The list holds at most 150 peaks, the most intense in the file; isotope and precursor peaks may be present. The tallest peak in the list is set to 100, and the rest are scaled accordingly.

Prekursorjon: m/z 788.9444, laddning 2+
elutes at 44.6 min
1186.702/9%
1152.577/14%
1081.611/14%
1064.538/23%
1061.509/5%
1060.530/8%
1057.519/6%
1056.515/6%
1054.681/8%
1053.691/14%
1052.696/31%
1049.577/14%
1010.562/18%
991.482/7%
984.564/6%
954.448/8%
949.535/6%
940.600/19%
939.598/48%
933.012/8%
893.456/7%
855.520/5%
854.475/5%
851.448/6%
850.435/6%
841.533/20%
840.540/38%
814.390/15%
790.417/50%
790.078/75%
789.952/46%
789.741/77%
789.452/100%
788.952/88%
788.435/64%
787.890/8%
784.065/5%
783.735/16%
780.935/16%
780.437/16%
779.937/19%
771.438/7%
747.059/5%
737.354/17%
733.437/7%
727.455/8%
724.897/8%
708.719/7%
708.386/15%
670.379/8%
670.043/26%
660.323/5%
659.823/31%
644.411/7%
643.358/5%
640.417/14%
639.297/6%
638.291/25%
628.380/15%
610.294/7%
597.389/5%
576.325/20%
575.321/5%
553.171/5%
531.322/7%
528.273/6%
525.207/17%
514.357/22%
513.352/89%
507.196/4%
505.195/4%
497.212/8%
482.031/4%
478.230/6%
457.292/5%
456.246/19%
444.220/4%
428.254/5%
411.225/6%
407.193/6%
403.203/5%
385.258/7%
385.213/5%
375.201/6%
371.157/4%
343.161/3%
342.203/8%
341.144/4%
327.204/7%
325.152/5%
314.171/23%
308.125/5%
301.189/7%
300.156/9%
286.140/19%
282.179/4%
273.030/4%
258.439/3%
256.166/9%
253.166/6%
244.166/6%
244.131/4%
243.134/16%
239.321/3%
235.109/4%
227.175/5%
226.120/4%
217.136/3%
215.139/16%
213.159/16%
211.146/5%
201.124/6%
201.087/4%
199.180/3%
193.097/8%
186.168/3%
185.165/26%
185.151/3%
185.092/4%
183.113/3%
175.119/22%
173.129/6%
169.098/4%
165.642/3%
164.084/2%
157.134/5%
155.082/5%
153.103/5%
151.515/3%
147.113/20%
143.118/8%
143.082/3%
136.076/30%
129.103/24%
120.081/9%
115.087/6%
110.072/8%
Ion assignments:
y4 513.35
y8 939.60
y7 840.54
y9 1052.70
b6 638.29
y1-18 129.10
b10 1064.54
y4 isotope 514.36
y1 147.11
y8 isotope 940.60
precursor-18^2 779.94
b7 737.35
b5 525.21
precursor-18^2 isotope 780.44
precursor-18^2 2nd isotope 780.94
y5 628.38
y9 isotope 1053.69
immonium H 110.07
a5 497.21
y6 727.46
a6 610.29
y2 244.17
b8 850.44
b6 isotope 639.30
b5-18 507.20
Best candidate: GTDNHLVLVDLRPK (prob. 99%)
Monoisotopic mass: 1575.8733 Da | Precursor mass error: +0.6 ppm | Bond coverage: 8 of 13 | Observed mass: 1575.874 Da

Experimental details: The sample was sourced from Homo sapiens. For these spectra the fragmentation method was HCD.